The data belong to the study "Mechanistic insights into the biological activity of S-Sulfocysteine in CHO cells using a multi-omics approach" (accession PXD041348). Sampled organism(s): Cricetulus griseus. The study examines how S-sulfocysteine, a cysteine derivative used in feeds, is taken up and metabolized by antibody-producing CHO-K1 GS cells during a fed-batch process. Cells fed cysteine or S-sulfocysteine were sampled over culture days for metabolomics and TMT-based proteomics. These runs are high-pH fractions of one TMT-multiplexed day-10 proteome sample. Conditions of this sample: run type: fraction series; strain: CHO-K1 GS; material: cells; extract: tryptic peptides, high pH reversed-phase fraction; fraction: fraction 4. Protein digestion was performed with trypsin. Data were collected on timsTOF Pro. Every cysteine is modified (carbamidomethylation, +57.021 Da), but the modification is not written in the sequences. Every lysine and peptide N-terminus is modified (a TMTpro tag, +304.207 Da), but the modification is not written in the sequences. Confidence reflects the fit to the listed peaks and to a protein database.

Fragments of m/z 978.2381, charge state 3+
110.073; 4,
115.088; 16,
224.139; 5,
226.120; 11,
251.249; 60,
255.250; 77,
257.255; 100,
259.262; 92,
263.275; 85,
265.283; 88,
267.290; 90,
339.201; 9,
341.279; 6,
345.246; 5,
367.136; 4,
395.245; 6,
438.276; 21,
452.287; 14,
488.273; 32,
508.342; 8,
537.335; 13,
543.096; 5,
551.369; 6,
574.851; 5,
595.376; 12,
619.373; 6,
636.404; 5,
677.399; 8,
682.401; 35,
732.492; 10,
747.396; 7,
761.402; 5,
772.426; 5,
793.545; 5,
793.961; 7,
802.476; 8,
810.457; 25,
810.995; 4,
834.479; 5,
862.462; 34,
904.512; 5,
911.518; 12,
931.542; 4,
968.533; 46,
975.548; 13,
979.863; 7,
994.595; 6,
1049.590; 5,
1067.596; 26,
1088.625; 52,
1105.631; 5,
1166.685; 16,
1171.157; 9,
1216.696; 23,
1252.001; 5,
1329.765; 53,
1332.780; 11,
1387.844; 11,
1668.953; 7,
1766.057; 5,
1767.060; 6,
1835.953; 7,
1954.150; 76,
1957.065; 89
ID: NTVGADIIQLPQIVVVGTQSSGK 0.99
Modifications: only the fixed ones
Molecular formula: C117[13C]14H224N30[15N]4O40
Theoretical neutral mass: 2931.6890 Da
Mass error: +1.2 ppm
Cleavages seen: 14 of 22
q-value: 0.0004
Source protein: Dynamin-1-like protein (Dnm1l, A0A8C2QMP3)
Protein positions: 16-38
Termini: one end was not made by the enzyme
Interpreted peaks:
y2 508.342
y3 595.376
y4 682.401
y5 810.457
y6 911.518
y7 968.533
y8 1067.596
y9 1166.685
y13²⁺ 802.476
b3 619.373
b6 862.462
b7 975.548
b8 1088.625
b9 1216.696
b10 1329.765
b14 1767.060
y8-H2O 1049.590
y13-NH3²⁺ 793.961
int QLP 339.201
int IQLP 452.287